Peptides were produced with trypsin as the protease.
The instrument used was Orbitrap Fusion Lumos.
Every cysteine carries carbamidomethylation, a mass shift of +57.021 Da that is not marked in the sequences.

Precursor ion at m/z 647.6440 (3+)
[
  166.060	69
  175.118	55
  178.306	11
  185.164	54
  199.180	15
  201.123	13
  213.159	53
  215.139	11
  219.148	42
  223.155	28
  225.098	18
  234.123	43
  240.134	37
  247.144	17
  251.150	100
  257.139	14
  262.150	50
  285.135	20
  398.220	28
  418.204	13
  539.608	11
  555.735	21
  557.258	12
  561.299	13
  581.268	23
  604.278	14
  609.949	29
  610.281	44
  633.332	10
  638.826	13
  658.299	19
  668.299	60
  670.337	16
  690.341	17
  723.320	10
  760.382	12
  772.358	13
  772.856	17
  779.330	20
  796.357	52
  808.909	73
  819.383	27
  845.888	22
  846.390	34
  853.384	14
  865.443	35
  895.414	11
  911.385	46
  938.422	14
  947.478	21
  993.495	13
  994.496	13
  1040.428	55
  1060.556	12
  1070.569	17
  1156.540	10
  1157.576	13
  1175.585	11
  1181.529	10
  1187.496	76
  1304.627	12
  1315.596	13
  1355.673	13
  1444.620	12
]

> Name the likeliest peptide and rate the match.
{"IHFVEKFEDQSYQDR": 0.99}

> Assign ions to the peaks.
b2 (251.150); y9 (1187.496); y5 (668.299); y8 (1040.428); y1 (175.118); y6 (796.357); y7 (911.385); y14+++ 13C (610.281); y13++ 13C (846.390); y14+++ (609.949); a2 (223.155); b3 (398.220); y4 (581.268); y13++ (845.888); y6-NH3 (779.330); y10++ (658.299); y12++ 13C (772.856); y10 (1315.596); y3 (418.204); y12++ (772.358)